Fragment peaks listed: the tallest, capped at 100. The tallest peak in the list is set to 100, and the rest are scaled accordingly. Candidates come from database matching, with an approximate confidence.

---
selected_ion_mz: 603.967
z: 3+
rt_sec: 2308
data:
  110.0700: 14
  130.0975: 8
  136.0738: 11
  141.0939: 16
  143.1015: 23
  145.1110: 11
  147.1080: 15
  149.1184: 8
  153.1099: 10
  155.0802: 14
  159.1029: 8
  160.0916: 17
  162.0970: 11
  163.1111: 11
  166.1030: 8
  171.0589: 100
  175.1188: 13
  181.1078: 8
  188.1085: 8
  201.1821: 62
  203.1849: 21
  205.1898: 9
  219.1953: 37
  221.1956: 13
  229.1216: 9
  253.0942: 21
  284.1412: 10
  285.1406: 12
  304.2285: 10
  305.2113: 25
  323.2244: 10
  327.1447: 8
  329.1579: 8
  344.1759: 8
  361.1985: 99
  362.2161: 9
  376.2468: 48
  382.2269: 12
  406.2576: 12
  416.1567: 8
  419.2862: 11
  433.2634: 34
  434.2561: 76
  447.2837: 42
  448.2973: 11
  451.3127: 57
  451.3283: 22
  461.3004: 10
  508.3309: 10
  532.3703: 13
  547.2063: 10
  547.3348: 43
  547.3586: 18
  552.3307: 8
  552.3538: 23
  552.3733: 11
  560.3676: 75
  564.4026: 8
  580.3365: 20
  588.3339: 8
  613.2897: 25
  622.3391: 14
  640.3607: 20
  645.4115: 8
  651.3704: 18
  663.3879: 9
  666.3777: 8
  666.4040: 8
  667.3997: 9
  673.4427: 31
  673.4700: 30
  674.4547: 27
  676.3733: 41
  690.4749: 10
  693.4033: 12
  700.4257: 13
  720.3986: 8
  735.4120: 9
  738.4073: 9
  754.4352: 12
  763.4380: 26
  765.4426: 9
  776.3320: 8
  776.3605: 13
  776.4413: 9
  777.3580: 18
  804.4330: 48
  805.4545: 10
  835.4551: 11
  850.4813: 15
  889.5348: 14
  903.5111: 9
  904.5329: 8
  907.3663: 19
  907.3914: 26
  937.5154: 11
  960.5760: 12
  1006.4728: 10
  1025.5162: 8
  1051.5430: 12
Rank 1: [iTRAQ8plex]-EIEQVMYHDWR
Estimated probability: 99%
Modified residues: an iTRAQ 8-plex tag on the N-terminus; Formula: C74[13C]7H120N21[15N]O23S; Calculated mass: 1808.8823 Da; Cleavages seen: 9 of 10; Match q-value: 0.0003; From protein: Small ribosomal subunit protein mS34 (Mrps34, Q9JIK9); Protein positions: 130-140; Observed mass: 1808.879 Da; Order not shown by the fragments: H8-D9
Fragment ions: {"imm H": 110.0700, "imm Y": 136.0738, "y1": 175.1188, "whole tag": 305.2113, "y2-NH3": 344.1759, "y2": 361.1985, "a1": 406.2576, "internal-YHD": 416.1567, "b1": 434.2561, "b2": 547.3348, "y4": 613.2897, "b3": 676.3733, "y5": 776.3605, "b4": 804.4330, "b5": 903.5111, "y6": 907.3914, "y7": 1006.4728}

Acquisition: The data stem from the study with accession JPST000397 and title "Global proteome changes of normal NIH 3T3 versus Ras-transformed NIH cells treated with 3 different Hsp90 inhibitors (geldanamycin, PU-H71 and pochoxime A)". The sample material stems from Mus musculus. Sample conditions: material: cultured fibroblast cells; time: 24 h treatment; medium: DMEM with 10% fetal bovine serum; mixed in run: normal NIH-3T3 and Ras-transformed NIH-3T3 cells treated with vehicle (DMSO), geldanamycin, PU-H71 or pochoxime A. The digestion used trypsin. Instrument for these spectra: TripleTOF 5600.